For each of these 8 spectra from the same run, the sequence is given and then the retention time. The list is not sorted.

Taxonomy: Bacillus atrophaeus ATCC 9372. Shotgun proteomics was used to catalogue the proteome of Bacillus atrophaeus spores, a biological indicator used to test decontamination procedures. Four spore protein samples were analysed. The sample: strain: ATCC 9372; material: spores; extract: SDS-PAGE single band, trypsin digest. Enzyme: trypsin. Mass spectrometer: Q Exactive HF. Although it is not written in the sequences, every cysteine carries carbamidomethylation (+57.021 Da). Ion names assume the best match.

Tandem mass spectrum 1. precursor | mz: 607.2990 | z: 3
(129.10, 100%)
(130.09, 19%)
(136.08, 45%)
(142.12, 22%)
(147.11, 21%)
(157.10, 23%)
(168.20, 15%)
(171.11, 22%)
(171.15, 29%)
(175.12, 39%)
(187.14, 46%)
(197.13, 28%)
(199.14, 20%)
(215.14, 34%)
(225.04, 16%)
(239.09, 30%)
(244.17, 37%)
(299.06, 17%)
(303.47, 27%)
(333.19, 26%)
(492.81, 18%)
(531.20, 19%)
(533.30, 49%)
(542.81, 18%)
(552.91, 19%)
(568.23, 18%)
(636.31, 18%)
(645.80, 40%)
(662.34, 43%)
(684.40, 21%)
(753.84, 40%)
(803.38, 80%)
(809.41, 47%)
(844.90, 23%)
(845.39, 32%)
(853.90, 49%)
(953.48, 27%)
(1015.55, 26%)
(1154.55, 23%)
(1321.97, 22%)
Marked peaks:
| m/z | ion |
|---|---|
| 175.12 | y1 +R |
| 333.19 | y3 +GT |
| 533.30 | y5 +SI |
| 662.34 | y6 +E |
| 809.41 | y7 +F |
| 645.80 | y11++ |
| 753.84 | y13++ +TD |
| 803.38 | y14++ +V |
| 853.90 | y15++ +T |
| 215.14 | b2 +IT |
| 844.90 | y15-H2O++ |
| 845.39 | y15-NH3++ |
| 197.13 | b2-H2O |
| 187.14 | a2 |
| 171.11 | internal-IG |
Matches: {"ITVTDHDQTFESIGTR": 0.99}
tR = 66.8 min

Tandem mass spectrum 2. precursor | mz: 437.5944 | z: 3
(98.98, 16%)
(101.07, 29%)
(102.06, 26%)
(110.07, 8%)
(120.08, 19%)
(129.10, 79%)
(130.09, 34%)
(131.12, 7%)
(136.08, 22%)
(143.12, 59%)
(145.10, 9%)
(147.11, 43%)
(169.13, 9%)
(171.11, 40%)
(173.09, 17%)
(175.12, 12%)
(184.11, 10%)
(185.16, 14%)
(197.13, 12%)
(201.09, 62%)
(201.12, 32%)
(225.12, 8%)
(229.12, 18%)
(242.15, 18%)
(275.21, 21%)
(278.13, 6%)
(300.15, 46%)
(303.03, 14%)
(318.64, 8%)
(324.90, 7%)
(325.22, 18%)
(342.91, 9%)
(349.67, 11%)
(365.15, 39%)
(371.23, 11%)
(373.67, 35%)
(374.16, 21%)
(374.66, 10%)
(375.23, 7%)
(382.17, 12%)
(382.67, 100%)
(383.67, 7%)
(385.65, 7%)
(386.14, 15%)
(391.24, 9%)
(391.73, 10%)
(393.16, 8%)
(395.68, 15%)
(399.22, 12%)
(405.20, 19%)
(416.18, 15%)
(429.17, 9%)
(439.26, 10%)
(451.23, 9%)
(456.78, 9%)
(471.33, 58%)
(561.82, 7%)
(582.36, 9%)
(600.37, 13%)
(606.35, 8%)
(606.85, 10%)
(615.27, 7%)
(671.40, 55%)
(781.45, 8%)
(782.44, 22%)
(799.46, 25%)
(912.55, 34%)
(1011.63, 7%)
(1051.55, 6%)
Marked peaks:
| m/z | ion |
|---|---|
| 147.11 | y1 +K |
| 275.21 | y2 +K |
| 471.33 | y4 +PV |
| 600.37 | y5 +E |
| 671.40 | y6 +A |
| 799.46 | y7 +Q |
| 912.55 | y8 +L |
| 456.78 | y8++ |
| 1011.63 | y9 +V |
| 606.35 | y11++ +AE |
| 171.11 | b2 +VA |
| 300.15 | b3 +E |
| 399.22 | b4 +V |
| 129.10 | y1-H2O |
| 130.09 | y1-NH3 |
| 582.36 | y5-H2O |
| 781.45 | y7-H2O |
| 782.44 | y7-NH3 |
| 391.24 | y7-H2O++ |
| 391.73 | y7-NH3++ |
| 561.82 | y10-H2O++ |
| 143.12 | a2 |
| 371.23 | a4 |
| 325.22 | internal-PVK |
| 101.07 | Imm-Q |
| 102.06 | Imm-E |
Matches: {"VAEVLQAEPVKK": 0.99}
tR = 42.1 min

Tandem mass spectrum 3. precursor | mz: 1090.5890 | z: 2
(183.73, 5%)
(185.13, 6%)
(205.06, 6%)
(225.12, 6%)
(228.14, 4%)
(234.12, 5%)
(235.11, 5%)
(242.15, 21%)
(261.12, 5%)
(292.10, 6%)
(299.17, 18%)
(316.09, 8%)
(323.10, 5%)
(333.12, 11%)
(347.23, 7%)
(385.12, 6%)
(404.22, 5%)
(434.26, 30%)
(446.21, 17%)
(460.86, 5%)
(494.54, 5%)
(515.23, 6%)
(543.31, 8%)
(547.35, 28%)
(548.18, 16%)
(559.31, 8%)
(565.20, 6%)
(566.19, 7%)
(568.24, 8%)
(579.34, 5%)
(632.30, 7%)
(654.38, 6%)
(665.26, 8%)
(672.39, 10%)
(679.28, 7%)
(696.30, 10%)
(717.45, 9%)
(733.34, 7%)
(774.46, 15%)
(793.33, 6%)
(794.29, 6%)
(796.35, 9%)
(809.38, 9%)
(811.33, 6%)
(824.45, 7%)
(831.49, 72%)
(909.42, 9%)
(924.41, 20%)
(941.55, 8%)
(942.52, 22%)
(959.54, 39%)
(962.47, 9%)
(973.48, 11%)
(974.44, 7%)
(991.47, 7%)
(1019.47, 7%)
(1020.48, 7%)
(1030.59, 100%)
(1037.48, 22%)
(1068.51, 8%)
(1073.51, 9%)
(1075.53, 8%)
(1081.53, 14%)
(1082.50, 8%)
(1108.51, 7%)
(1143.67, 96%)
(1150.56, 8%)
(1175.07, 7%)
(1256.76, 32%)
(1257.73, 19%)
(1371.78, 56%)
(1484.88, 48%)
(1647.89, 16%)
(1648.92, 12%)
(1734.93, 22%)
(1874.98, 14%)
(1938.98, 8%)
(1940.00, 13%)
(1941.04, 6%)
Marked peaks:
| m/z | ion |
|---|---|
| 347.23 | y3 +TVK |
| 434.26 | y4 +S |
| 547.35 | y5 +L |
| 717.45 | y7 +GI |
| 774.46 | y8 +G |
| 831.49 | y9 +G |
| 959.54 | y10 +Q |
| 1030.59 | y11 +A |
| 1143.67 | y12 +L |
| 1256.76 | y13 +I |
| 1371.78 | y14 +D |
| 1484.88 | y15 +L |
| 1734.93 | y17 +SY |
| 1938.98 | y19 +GM[Oxidation] |
| 242.15 | b2 +IQ |
| 299.17 | b3 +G |
| 446.21 | b4 +M[Oxidation] |
| 696.30 | b6 +SY |
| 809.38 | b7 +L |
| 924.41 | b8 +D |
| 1037.48 | b9 +I |
| 1150.56 | b10 +L |
| 941.55 | y10-H2O |
| 942.52 | y10-NH3 |
| 225.12 | b2-NH3 |
| 515.23 | b5-H2O |
| 632.30 | b6-CH4SO |
| 679.28 | b6-NH3 |
| 1019.47 | b9-H2O |
| 1020.48 | b9-NH3 |
| 205.06 | internal-GM[Oxidation] |
| 228.14 | internal-GGI |
| 292.10 | internal-GM[Oxidation]S |
| 333.12 | internal-QGM[Oxidation] |
| 1940.00 | y19 isotope |
Matches: {"IQGM[Oxidation]SYLDILAQGGGILSTVK": 0.99}
tR = 117.8 min

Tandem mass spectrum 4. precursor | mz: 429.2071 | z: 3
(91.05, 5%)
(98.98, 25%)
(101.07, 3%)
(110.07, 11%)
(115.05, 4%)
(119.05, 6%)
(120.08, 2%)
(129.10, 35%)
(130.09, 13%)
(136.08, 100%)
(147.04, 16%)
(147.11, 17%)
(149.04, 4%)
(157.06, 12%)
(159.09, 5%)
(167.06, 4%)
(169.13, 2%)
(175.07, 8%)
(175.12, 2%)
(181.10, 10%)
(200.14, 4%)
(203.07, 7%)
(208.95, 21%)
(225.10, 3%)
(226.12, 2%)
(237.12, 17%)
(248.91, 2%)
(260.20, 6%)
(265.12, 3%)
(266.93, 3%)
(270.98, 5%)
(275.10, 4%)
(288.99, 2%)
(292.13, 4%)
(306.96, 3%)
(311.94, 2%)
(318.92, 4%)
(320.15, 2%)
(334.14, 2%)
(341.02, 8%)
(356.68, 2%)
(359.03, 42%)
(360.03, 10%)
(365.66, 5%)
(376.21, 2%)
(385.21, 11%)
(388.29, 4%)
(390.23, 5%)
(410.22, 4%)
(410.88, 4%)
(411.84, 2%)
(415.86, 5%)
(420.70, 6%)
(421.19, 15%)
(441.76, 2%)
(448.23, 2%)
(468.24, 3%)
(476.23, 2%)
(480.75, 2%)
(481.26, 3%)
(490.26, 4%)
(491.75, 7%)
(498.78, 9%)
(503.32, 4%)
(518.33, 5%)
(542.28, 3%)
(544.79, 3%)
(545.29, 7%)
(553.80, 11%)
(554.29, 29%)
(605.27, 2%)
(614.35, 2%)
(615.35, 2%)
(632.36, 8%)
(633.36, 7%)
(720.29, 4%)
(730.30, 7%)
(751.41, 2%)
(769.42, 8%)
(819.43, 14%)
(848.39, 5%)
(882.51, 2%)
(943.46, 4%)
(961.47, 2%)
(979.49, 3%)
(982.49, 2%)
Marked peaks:
| m/z | ion |
|---|---|
| 147.11 | y1 +K |
| 390.23 | y4 +GSV |
| 518.33 | y5 +K |
| 633.36 | y6 +D |
| 819.43 | y7 +W |
| 410.22 | y7++ |
| 982.49 | y8 +Y |
| 491.75 | y8++ |
| 203.07 | b2 +SD |
| 129.10 | y1-H2O |
| 130.09 | y1-NH3 |
| 615.35 | y6-H2O |
| 175.07 | a2 |
| 136.08 | Imm-Y |
| 159.09 | Imm-W |
Matches: {"SDTYWDKGSVK": 0.99}
tR = 39.9 min

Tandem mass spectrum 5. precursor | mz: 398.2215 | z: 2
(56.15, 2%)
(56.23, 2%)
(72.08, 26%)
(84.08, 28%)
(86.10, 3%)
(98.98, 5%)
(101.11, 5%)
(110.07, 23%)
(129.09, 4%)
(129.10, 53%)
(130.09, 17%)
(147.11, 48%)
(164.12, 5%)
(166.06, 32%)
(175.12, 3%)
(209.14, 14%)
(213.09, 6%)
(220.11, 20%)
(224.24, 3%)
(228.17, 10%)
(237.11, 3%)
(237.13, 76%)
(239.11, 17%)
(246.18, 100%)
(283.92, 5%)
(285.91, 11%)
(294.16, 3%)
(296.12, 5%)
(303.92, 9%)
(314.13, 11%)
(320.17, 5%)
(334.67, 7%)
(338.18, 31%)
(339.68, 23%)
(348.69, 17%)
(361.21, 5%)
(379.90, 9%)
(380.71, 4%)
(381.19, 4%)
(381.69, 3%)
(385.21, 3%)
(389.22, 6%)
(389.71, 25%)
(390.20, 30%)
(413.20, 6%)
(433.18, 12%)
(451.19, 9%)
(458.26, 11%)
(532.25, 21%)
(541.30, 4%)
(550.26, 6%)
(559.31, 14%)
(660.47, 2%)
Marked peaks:
| m/z | ion |
|---|---|
| 147.11 | y1 +K |
| 246.18 | y2 +V |
| 361.21 | y3 +D |
| 458.26 | y4 +P |
| 559.31 | y5 +T |
| 348.69 | y6++ +H |
| 237.13 | b2 +VH |
| 338.18 | b3 +T |
| 550.26 | b5 +PD |
| 129.10 | y1-H2O |
| 130.09 | y1-NH3 |
| 228.17 | y2-H2O |
| 541.30 | y5-H2O |
| 339.68 | y6-H2O++ |
| 320.17 | b3-H2O |
| 532.25 | b5-H2O |
| 209.14 | a2 |
| 389.22 | precursor-H2O++ |
| 389.71 | precursor-NH3++ |
| 213.09 | internal-PD |
| 239.11 | internal-HT |
| 296.12 | internal-TPD-H2O |
| 314.13 | internal-TPD |
| 413.20 | internal-TPDV |
| 451.19 | internal-HTPD |
| 72.08 | Imm-V |
| 84.08 | Imm-K-NH3 |
| 101.11 | Imm-K |
| 110.07 | Imm-H |
Matches: {"VHTPDVK": 0.99}
tR = 16.6 min

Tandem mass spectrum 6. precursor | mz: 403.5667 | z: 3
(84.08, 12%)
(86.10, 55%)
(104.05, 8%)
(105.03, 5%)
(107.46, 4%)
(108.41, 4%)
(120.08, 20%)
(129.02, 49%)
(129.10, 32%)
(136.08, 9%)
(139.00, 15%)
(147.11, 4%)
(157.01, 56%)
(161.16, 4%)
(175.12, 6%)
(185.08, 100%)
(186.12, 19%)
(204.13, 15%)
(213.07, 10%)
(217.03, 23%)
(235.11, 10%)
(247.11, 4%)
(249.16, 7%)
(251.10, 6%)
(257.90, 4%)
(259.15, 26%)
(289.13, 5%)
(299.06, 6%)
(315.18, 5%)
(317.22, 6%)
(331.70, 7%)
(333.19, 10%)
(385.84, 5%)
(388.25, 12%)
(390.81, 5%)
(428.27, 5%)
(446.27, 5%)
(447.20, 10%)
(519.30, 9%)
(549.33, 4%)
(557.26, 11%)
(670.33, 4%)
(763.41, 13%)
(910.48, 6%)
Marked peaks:
| m/z | ion |
|---|---|
| 147.11 | y1 +K |
| 204.13 | y2 +G |
| 317.22 | y3 +I |
| 388.25 | y4 +A |
| 519.30 | y5 +M |
| 763.41 | y7 +PF |
| 910.48 | y8 +F |
| 446.27 | b4 |
| 129.10 | y1-H2O |
| 186.12 | y2-H2O |
| 428.27 | b4-H2O |
| 333.19 | internal-GKF |
| 447.20 | internal-PFMA |
| 84.08 | Imm-K-NH3 |
| 86.10 | Imm-L/I |
| 104.05 | Imm-M |
| 120.08 | Imm-F |
Matches: {"IGKFPFMAIGK": 0.99}
tR = 88.6 min

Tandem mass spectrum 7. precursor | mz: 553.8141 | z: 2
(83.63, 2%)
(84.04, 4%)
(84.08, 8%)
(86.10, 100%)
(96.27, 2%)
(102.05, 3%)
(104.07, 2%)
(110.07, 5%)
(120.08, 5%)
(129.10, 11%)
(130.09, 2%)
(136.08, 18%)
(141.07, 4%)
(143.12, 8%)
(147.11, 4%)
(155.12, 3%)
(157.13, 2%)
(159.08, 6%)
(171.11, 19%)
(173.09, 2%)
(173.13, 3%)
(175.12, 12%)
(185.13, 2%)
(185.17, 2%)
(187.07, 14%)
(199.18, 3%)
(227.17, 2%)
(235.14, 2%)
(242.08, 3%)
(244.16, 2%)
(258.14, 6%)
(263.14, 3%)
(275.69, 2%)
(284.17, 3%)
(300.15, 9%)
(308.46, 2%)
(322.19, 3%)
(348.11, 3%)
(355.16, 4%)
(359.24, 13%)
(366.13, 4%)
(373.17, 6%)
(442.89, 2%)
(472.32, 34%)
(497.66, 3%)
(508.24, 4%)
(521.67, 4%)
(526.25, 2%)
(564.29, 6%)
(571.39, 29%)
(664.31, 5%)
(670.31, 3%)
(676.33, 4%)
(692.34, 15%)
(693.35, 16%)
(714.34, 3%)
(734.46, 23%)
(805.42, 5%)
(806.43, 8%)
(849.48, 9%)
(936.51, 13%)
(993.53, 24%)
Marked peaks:
| m/z | ion |
|---|---|
| 175.12 | y1 +R |
| 359.24 | y3 +AL |
| 472.32 | y4 +I |
| 571.39 | y5 +V |
| 734.46 | y6 +Y |
| 849.48 | y7 +D |
| 936.51 | y8 +S |
| 993.53 | y9 +G |
| 171.11 | b2 +LG |
| 258.14 | b3 +S |
| 373.17 | b4 +D |
| 355.16 | b4-H2O |
| 143.12 | a2 |
| 157.13 | internal-IA-CO |
| 185.13 | internal-IA |
| 235.14 | internal-YV-CO |
| 263.14 | internal-YV |
| 348.11 | internal-SDY-H2O |
| 366.13 | internal-SDY |
| 86.10 | Imm-L/I |
| 136.08 | Imm-Y |
Matches: {"LGSDYVIALR": 0.99}
tR = 87.8 min

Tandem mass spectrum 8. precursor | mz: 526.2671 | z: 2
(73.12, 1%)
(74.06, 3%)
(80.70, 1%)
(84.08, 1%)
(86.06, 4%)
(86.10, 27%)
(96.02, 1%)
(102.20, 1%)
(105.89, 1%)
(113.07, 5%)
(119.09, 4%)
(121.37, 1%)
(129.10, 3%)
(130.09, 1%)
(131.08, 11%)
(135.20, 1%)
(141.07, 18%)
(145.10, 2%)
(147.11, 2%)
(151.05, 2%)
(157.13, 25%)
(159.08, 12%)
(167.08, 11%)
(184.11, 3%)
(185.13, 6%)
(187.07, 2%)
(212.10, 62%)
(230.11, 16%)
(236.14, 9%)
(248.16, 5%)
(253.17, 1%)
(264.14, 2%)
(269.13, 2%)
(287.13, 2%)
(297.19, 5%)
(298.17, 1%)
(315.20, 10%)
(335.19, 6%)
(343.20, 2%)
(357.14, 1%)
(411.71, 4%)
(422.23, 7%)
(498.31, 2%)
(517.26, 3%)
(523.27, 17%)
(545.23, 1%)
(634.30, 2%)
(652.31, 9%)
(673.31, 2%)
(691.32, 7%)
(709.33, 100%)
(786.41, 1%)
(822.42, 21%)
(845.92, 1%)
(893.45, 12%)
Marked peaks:
| m/z | ion |
|---|---|
| 147.11 | y1 +K |
| 248.16 | y2 +T |
| 335.19 | y3 +S |
| 422.23 | y4 +S |
| 523.27 | y5 +T |
| 652.31 | y6 +E |
| 709.33 | y7 +G |
| 822.42 | y8 +I |
| 411.71 | y8++ |
| 893.45 | y9 +A |
| 159.08 | b2 +GT |
| 230.11 | b3 +A |
| 343.20 | b4 +I |
| 129.10 | y1-H2O |
| 130.09 | y1-NH3 |
| 634.30 | y6-H2O |
| 691.32 | y7-H2O |
| 141.07 | b2-H2O |
| 212.10 | b3-H2O |
| 131.08 | a2 |
| 315.20 | a4 |
| 517.26 | precursor-H2O++ |
| 157.13 | internal-AI-CO |
| 185.13 | internal-AI |
| 187.07 | internal-GE |
| 74.06 | Imm-T |
| 84.08 | Imm-K-NH3 |
| 86.10 | Imm-L/I |
Matches: {"GTAIGETSSTK": 0.99}
tR = 18.6 min